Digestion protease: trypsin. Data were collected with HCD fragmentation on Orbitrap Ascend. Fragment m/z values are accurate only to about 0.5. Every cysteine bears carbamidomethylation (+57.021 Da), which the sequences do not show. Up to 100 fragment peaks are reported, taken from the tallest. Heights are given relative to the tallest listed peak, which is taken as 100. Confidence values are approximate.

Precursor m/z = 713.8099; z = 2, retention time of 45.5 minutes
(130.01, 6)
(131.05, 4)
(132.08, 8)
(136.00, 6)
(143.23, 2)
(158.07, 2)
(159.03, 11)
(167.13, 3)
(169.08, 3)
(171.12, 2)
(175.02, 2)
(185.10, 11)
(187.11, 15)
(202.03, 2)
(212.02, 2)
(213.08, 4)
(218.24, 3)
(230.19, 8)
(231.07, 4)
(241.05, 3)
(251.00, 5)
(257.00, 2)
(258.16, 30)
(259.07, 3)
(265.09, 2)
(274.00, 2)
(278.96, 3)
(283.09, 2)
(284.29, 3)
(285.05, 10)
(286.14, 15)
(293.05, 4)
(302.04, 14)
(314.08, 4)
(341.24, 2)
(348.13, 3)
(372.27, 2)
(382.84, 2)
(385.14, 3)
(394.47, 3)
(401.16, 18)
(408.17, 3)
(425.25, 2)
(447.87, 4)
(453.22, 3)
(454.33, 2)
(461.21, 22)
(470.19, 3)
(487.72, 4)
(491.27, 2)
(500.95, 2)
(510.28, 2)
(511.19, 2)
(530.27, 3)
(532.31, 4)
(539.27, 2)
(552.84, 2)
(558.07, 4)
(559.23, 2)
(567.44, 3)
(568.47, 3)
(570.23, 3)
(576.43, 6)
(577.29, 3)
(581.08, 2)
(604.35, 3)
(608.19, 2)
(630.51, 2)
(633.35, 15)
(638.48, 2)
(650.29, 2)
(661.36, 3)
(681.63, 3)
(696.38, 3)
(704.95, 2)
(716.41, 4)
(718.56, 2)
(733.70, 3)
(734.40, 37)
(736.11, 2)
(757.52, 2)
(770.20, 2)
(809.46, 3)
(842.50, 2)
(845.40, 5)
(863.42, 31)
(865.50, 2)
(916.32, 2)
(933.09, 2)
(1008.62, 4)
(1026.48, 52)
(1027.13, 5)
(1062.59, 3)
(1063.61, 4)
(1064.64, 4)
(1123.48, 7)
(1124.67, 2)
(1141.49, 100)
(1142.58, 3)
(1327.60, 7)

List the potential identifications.
VWDYETGDFER[+10.0083]
Assignment confidence: near certain

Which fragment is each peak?
y9 at 1141.49; y8 at 1026.48; y6 at 734.40; y7 at 863.42; a2 at 258.16; y3 at 461.21; b3 at 401.16; y5 at 633.35; b2 at 286.14; y1 at 185.10; imm. W at 159.03; y9-18 at 1123.48; y10 at 1327.60; y4 at 576.43; y7-18 at 845.40; y6-18 at 716.41; y4 iso1 at 577.29; y1-18 at 167.13; y9 iso1 at 1142.58; y9-18 iso1 at 1124.67

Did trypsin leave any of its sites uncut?
No, none.